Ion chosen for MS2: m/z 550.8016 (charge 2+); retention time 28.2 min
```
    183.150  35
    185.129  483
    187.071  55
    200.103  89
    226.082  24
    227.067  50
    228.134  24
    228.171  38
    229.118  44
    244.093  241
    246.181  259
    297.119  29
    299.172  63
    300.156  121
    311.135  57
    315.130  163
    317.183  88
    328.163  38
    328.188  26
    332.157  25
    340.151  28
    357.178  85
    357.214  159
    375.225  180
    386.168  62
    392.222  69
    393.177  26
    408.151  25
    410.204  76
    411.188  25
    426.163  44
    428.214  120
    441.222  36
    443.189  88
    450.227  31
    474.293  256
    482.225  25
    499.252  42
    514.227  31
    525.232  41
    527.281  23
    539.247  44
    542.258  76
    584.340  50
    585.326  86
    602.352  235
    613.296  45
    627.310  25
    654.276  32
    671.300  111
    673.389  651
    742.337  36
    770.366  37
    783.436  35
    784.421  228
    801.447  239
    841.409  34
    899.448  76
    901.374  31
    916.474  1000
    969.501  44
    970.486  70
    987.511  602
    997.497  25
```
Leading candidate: LADQAQVEVK (confidence 99%)
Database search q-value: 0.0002
From protein: Large ribosomal subunit protein uL6 (rplF, Q8KAI6)
Position in protein: 11-20
Species: Chlorobaculum tepidum
Precursor neutral mass: 1099.589 Da
Residues the ladder does not order: V9-K10
Marked peaks: 916.474 [y8], 673.389 [y6], 987.511 [y9], 185.129 [b2], 246.181 [y2], 474.293 [y4], 244.093 [int DQ], 801.447 [y7], 602.352 [y5], 784.421 [y7-NH3], 375.225 [y3], 315.130 [int ADQ], 357.214 [y3-H2O], 300.156 [b3], 428.214 [b4], 200.103 [int QA], 443.189 [int DQAQ], 585.326 [y5-NH3], 357.178 [int QVE], 410.204 [b4-H2O], 899.448 [y8-NH3], 970.486 [y9-NH3], 392.222 [y7-H2O²⁺], 299.172 [int AQV], 386.168 [int ADQA], 187.071 [int AD], 584.340 [y5-H2O], 969.501 [y9-H2O], 229.118 [int VE], 499.252 [b5], 328.163 [int QAQ], 228.171 [y2-H2O], 783.436 [y7-H2O], 450.227 [y8-NH3²⁺], 328.188 [int VEV], 411.188 [b4-NH3], 627.310 [b6], 482.225 [b5-NH3], 228.134 [int QV]

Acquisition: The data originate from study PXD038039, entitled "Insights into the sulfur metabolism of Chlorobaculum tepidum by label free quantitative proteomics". The biological source of the sample is Chlorobaculum tepidum TLS. The sample: material: extracellular sulfur globules; time: 20 hours post incubation. The protein sample was treated with trypsin for digestion. Fragmentation | HCD.